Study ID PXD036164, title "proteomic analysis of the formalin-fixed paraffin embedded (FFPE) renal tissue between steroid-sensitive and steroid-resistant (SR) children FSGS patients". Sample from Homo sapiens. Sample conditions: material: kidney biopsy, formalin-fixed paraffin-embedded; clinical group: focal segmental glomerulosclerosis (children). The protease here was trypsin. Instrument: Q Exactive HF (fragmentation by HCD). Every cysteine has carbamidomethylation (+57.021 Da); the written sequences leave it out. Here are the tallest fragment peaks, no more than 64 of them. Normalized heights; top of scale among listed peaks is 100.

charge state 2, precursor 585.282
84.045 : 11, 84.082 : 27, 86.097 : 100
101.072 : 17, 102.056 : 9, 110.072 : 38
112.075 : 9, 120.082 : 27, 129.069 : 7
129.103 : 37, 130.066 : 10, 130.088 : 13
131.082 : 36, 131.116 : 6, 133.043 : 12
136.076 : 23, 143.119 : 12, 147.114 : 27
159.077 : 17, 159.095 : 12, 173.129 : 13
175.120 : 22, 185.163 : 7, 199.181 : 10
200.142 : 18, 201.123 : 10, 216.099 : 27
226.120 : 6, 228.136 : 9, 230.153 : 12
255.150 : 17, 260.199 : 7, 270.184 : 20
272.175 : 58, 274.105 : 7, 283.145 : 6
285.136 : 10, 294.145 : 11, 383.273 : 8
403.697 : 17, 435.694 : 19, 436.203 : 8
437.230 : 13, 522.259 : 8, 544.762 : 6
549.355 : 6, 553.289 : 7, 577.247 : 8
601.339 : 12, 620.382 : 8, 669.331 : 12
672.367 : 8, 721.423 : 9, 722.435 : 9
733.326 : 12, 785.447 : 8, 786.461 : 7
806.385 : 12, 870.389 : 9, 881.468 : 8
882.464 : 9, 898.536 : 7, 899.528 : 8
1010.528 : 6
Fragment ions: 147.114 y1; 294.145 y2; 733.326 y5; 870.389 y6; 435.694 y6(2+); 437.230 b3; 129.103 y1-H2O; 130.088 y1-NH3; 522.259 y4-CH4SO; 806.385 y6-CH4SO; 403.697 y6-CH4SO(2+); 272.175 a2; 84.045 imm(E-H2O); 84.082 imm(K-NH3); 86.097 imm(L/I); 102.056 imm(E); 110.072 imm(H); 120.082 imm(F); 136.076 imm(Y)
Likeliest peptide: WLHFYEM[+15.9949]K
Match confidence: confident, 98%
PTMs: oxidation on M7 | Elemental formula: C57H76N12O13S | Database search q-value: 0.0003